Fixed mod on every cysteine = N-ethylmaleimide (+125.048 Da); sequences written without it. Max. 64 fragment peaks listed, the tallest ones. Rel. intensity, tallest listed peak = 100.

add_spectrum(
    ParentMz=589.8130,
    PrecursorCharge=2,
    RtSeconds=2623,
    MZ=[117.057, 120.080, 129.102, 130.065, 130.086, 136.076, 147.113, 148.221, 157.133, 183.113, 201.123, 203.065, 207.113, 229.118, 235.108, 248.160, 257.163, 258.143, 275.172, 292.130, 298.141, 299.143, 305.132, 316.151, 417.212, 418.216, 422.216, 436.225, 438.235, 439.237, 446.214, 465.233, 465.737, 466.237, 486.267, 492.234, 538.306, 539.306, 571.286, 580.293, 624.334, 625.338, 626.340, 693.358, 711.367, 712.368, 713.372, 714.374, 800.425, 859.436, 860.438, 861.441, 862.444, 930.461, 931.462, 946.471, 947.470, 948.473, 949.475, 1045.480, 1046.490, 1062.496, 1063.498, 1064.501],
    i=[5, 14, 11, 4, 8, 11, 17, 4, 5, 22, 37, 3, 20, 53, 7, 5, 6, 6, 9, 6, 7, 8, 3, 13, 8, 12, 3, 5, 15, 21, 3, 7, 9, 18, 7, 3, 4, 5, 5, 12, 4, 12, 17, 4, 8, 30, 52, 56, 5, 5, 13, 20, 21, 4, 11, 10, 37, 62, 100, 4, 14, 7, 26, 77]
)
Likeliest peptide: TIRDSGIGMTK (80%)
Peak identities:
m/z 147.113: y_1
m/z 248.160: y_2
m/z 436.225: y_4
m/z 693.358: y_7
m/z 486.267: b_4
m/z 800.425: b_8
m/z 931.462: b_9
m/z 466.237: b_9^2+
m/z 129.102: y_1-H2O
m/z 130.086: y_1-NH3
m/z 946.471: y_9-H2O

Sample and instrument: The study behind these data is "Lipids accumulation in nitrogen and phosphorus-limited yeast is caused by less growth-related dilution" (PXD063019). Species listed for the study: Yarrowia lipolytica and Rhodotorula toruloides. Recorded for this sample: strain: IFO0880; material: cells; method: label-free data-dependent acquisition, Orbitrap Fusion Lumos. Digestion of the proteins employed trypsin. Fragmentation | HCD.